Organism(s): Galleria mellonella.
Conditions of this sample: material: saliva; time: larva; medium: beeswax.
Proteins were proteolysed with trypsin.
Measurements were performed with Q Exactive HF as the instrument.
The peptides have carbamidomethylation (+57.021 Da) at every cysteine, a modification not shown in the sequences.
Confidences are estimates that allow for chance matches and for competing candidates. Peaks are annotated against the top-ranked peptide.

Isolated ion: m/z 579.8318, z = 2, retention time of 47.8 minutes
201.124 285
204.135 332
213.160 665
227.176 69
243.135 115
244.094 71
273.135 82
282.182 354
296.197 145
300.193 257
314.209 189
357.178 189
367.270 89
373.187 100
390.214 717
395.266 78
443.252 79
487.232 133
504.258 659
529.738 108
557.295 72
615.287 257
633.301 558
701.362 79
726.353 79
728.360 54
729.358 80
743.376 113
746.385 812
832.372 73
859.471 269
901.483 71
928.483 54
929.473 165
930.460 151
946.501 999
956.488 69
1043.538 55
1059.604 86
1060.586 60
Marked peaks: nothing assigned
Candidate sequences: no reliable match